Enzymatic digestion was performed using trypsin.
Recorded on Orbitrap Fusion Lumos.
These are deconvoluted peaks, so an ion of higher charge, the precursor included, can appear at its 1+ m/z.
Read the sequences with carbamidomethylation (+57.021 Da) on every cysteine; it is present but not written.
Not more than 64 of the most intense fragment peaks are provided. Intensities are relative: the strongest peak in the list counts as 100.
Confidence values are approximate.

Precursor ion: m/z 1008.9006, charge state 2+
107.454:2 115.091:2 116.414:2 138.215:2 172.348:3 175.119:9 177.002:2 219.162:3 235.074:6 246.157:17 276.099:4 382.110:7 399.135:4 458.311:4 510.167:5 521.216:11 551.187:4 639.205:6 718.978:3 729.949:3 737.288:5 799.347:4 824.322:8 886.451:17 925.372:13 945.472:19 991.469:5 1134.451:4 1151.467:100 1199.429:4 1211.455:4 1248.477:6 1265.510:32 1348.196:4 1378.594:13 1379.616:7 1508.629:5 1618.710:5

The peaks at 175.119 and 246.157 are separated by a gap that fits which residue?
Subtraction gives 71.038, which matches the residue mass of alanine (A) (71.037).

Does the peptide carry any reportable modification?
Yes. Reportable: oxidation on M1 and oxidation on M3.

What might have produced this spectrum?
M(+15.99)SM(+15.99)QELNPETSTDCDAR
Assignment confidence: very strong

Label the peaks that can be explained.
175.119 y1, 235.074 b2, 246.157 y2, 276.099 int(M(+15.99)Q), 382.110 b3, 510.167 b4, 521.216 y4, 639.205 b5, 737.288 y6, 824.322 y7, 925.372 y8, 1134.451 y10-17, 1151.467 y10, 1248.477 y11-17, 1265.510 y11, 1378.594 y12